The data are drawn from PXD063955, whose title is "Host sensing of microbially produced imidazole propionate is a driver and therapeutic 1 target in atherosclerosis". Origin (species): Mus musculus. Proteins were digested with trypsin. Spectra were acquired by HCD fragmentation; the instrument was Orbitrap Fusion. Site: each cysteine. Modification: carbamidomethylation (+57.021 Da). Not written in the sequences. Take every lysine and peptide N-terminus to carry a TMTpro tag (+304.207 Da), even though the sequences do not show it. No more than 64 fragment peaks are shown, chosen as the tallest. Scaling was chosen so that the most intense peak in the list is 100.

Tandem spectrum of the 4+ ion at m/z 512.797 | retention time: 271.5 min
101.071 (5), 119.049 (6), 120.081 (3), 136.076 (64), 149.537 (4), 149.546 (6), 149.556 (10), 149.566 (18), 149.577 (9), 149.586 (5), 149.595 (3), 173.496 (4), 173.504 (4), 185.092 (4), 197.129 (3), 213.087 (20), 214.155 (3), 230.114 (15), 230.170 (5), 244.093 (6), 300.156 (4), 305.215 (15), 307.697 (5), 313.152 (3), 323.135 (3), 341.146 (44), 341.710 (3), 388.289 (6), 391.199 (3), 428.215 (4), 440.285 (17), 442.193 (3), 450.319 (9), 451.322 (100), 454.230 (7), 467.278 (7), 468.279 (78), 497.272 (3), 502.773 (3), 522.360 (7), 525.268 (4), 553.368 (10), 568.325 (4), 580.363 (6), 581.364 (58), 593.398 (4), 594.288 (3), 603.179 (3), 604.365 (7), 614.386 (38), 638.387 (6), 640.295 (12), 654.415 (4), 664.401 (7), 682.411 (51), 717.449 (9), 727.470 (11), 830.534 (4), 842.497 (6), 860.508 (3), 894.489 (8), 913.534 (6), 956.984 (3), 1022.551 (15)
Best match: YITPDQLADLYK
Confidence in the match: 0.99
PTMs: only the fixed ones
Calculated monoisotopic mass: 2047.1487 Da
Matched intensity: 75%
Bonds covered: 10 of 11
Protein: Alpha-enolase (Eno1, P17182)
Protein positions: 270-281
Neutral mass: 2047.159 Da
Fragment ions:
* 101.071 = Q immonium
* 136.076 = Y immonium
* 185.092 = int. PD-CO
* 213.087 = int. PD
* 244.093 = int. DQ
* 300.156 = int. LAD
* 305.215 = intact tag
* 307.697 = y2++
* 341.146 = int. PDQ
* 428.215 = int. DQLA
* 440.285 = a1
* 442.193 = int. TPDQ
* 451.322 = y1
* 454.230 = int. PDQL
* 468.279 = b1
* 525.268 = int. PDQLA
* 553.368 = a2
* 581.364 = b2
* 614.386 = y2
* 640.295 = int. PDQLAD
* 654.415 = a3
* 664.401 = b3-H2O
* 682.411 = b3
* 727.470 = y3
* 842.497 = y4
* 894.489 = b5
* 913.534 = y5
* 1022.551 = b6